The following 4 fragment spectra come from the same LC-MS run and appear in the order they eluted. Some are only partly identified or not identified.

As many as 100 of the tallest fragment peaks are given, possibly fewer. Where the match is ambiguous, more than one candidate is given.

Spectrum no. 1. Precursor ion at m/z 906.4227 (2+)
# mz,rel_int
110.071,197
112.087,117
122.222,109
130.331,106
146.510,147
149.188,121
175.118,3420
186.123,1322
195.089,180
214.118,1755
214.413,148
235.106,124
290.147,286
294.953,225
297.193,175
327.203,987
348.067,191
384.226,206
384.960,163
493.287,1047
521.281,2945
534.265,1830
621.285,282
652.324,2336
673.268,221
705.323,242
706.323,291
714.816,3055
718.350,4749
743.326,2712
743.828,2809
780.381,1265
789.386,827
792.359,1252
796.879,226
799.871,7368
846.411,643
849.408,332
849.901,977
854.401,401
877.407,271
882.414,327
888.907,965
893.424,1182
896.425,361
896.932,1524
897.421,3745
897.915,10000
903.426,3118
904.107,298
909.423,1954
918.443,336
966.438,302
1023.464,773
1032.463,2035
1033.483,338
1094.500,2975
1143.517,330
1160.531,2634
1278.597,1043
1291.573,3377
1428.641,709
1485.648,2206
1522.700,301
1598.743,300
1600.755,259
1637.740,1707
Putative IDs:
  NVLGHMQQ(+0.98)GGAPSPFDR, 99%
Organism: Homo sapiens; Observed mass: 1810.831 Da
Assigned peaks: {"p-NH3²⁺": 897.92, "y15²⁺": 799.87, "y6": 718.35, "p-H2O²⁺": 897.42, "y1": 175.12, "y12": 1291.57, "y9": 903.43, "y13²⁺": 714.82, "b11": 1094.50, "b5": 521.28, "y14²⁺ 13C": 743.83, "y14²⁺": 743.33, "y11": 1160.53, "b6": 652.32, "y14": 1485.65, "y10": 1032.46, "b8": 909.42, "y4": 534.27, "b2": 214.12, "b16": 1637.74, "a2": 186.12, "b7": 780.38, "a5": 493.29, "b13": 1278.60, "b3": 327.20, "y7": 789.39, "b10": 1023.46, "y13": 1428.64, "y8": 846.41, "y16²⁺": 849.41, "y11-NH3": 1143.52, "b9": 966.44, "b15": 1522.70, "y15": 1598.74, "y2": 290.15, "b4": 384.23, "immonium H": 110.07, "int(GH)": 195.09, "immonium R-NH3": 112.09}

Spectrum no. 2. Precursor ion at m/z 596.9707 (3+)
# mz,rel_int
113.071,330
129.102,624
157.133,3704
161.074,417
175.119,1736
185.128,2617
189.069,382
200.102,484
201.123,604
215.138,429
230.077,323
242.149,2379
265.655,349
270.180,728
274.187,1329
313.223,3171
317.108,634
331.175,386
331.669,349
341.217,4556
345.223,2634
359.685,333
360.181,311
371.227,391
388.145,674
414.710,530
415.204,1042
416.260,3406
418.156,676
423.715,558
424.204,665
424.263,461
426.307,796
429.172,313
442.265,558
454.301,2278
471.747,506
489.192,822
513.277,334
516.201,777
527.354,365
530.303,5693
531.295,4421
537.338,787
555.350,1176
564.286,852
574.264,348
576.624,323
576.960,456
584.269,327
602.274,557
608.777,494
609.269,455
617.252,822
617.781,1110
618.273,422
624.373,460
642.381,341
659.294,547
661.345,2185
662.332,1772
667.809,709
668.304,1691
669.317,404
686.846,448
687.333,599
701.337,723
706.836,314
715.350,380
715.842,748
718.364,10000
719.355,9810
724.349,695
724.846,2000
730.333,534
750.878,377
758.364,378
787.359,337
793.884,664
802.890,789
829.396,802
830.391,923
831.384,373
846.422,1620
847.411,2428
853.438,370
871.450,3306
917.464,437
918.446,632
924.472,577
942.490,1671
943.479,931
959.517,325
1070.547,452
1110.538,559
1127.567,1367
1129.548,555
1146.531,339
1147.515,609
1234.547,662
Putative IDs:
  AIGVLTSGGDAQGMNAAVR via the M+1 peak, 70%
  AIGVLTSGGDAQGMN(+0.98)AAVR, 15%
  AIGVLTSGGDAQ(+0.98)GMNAAVR, 5%
Observed mass: 1787.890 Da (M+1 peak)
Assigned peaks (best match): {"y7": 718.36, "y5": 530.30, "b4": 341.22, "a2": 157.13, "y4": 416.26, "b10": 871.45, "a4": 313.22, "y3": 345.22, "b2": 185.13, "b3": 242.15, "b5": 454.30, "y6": 661.35, "y15²⁺ 13C": 724.85, "y1": 175.12, "b11": 942.49, "y8": 846.42, "b13": 1127.57, "y2": 274.19, "b6": 555.35, "y8-NH3²⁺": 415.20, "y8-NH3": 829.40, "a5": 426.31, "b6-H2O": 537.34, "y15-NH3²⁺": 715.84, "int(IGV)": 270.18, "y7-NH3": 701.34, "y14²⁺": 667.81, "y15²⁺": 724.35, "y17-NH3²⁺": 793.88, "int(SGGD)": 317.11, "b11-H2O": 924.47, "b13-NH3": 1110.54, "y8²⁺": 423.72, "y14-NH3²⁺": 659.29, "y13-NH3²⁺": 608.78, "int(AQ)": 200.10, "b7-H2O": 624.37, "b12": 1070.55, "y9": 917.46, "int(LT)": 215.14, "int(GM-CO)": 161.07, "int(GVLT)": 371.23, "y6²⁺": 331.18, "int(GM)": 189.07, "y15-H2O²⁺": 715.35, "b10-H2O": 853.44, "a6": 527.35, "y5²⁺": 265.66, "b7": 642.38, "y12": 1146.53, "y5-NH3": 513.28, "y7²⁺": 359.69, "int(GGD)": 230.08}

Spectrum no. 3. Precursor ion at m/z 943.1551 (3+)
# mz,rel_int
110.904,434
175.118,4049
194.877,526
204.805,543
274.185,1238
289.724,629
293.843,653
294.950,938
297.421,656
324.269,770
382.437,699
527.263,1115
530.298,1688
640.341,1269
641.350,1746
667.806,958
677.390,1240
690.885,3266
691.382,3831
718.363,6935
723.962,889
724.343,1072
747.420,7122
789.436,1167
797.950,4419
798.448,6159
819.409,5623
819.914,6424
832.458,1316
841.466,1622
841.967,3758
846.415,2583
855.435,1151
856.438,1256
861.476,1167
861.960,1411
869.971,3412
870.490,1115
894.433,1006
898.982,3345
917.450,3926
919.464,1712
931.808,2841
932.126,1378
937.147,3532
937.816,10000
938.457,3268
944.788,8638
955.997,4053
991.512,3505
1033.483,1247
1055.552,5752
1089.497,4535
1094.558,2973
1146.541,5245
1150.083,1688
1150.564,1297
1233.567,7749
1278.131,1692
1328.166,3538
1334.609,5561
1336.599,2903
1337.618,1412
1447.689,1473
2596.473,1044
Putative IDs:
  FLEHLSGAGKAIGVLTSGGDAQGMNAAVR, 99%
Organism: Homo sapiens; Observed mass: 2826.443 Da
Assigned peaks: {"y13": 1233.57, "b15²⁺": 747.42, "y7": 718.36, "b16²⁺ 13C": 798.45, "b22²⁺": 1055.55, "y14": 1334.61, "y12": 1146.54, "y11": 1089.50, "b16²⁺": 797.95, "b20²⁺": 956.00, "y1": 175.12, "y9": 917.45, "b14²⁺ 13C": 691.38, "p-H2O³⁺": 937.15, "b21²⁺": 991.51, "b18²⁺": 869.97, "b14²⁺": 690.89, "y24²⁺": 1094.56, "y8": 846.42, "b13²⁺": 641.35, "y5": 530.30, "b17²⁺": 841.47, "y15": 1447.69, "b17-H2O²⁺": 832.46, "b5": 640.34, "y27³⁺": 856.44, "y2": 274.19, "b16-NH3²⁺": 789.44, "b18-NH3²⁺": 861.48, "b8": 855.44, "b4": 527.26, "y15²⁺": 724.34, "b9-H2O": 894.43, "y14²⁺": 667.81}

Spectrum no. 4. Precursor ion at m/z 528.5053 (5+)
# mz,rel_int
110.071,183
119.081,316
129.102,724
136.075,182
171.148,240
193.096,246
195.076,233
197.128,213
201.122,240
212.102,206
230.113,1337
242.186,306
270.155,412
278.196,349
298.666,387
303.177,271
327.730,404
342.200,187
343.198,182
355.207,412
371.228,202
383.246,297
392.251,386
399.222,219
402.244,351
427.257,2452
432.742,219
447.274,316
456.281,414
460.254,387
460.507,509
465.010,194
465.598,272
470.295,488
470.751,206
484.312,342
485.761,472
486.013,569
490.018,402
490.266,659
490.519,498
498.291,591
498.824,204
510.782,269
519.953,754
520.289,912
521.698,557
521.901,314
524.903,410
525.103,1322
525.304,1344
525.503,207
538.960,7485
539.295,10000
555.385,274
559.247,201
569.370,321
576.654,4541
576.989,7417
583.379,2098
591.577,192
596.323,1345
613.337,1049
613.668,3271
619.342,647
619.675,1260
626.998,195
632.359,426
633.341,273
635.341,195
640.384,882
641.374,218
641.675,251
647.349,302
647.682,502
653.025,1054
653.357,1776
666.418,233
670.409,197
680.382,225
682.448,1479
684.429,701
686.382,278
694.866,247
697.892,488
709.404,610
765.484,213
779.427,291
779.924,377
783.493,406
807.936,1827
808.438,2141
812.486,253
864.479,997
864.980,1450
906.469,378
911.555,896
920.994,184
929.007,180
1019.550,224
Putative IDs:
  IKELVVTQLGYDTRVTILGHVQR, 99%
Organism: Homo sapiens; Observed mass: 2637.490 Da
Assigned peaks: {"y14³⁺ 13C": 539.30, "y14³⁺": 538.96, "y15³⁺ 13C": 576.99, "y15³⁺": 576.65, "y11³⁺": 427.26, "y14²⁺ 13C": 808.44, "b5": 583.38, "y14²⁺": 807.94, "y17³⁺ 13C": 653.36, "b6": 682.45, "y15²⁺ 13C": 864.98, "y5": 596.32, "p-NH3⁵⁺ 13C": 525.30, "int(TQ)": 230.11, "p-NH3⁵⁺": 525.10, "y16³⁺ 13C": 619.68, "y17³⁺": 653.03, "y15²⁺": 864.48, "y13³⁺ 13C": 520.29, "b8": 911.56, "y11²⁺": 640.38, "y13³⁺": 519.95, "y16³⁺": 619.34, "y6": 709.40, "int(KELV)": 470.30, "y12²⁺": 697.89, "b8²⁺": 456.28, "y4²⁺": 270.16, "y6²⁺": 355.21, "p-H2O⁵⁺": 524.90, "b7": 783.49, "y5²⁺": 298.67, "b7²⁺": 392.25, "y13²⁺ 13C": 779.92, "y3": 402.24, "b4": 484.31, "b8-H2O²⁺": 447.27, "b2": 242.19, "b7-H2O²⁺": 383.25, "y13²⁺": 779.43, "a5": 555.39, "y12³⁺": 465.60, "y2": 303.18, "int(VT)": 201.12, "b12²⁺": 680.38, "b7-H2O": 765.48, "p-NH3⁵⁺ 13C2": 525.50, "int(TQ-H2O)": 212.10, "b3": 371.23, "int(ELV)": 342.20, "immonium H": 110.07, "int(TQL)": 343.20, "immonium Y": 136.08}

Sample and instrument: Sample organism: Homo sapiens. Digestion protease: trypsin. Acquired with HCD fragmentation.